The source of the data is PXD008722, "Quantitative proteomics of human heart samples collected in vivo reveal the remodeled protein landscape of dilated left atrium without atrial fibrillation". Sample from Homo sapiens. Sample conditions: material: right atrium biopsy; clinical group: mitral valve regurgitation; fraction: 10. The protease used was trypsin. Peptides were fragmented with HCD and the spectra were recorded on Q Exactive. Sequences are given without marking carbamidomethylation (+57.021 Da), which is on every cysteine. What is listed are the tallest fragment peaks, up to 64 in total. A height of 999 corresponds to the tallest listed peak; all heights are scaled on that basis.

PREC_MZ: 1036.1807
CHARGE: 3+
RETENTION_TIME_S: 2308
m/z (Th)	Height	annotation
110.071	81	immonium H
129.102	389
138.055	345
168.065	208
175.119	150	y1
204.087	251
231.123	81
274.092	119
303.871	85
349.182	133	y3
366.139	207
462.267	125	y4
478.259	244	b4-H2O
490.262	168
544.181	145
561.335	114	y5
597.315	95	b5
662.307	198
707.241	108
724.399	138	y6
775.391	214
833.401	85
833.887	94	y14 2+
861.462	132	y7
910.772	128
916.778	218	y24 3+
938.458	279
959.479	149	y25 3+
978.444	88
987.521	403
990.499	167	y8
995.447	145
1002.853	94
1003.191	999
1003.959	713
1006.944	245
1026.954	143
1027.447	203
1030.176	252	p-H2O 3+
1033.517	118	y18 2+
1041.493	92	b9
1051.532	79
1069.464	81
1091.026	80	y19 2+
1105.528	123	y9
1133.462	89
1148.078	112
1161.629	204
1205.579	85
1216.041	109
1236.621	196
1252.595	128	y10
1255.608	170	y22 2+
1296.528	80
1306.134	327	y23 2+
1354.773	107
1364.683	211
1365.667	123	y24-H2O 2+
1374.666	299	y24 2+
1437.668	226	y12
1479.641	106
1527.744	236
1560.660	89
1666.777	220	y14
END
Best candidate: VMKHTTDLDASKITQGQFDEHYVLSSR (prob. 99%)
Mods: none | Elemental formula: C134H212N38O45S | Theoretical neutral mass: 3105.5189 Da | Mass error: +0.4 ppm | Matched intensity: 34% | Backbone bonds with an ion: 17 of 26 | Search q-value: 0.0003 | Precursor neutral mass: 3105.520 Da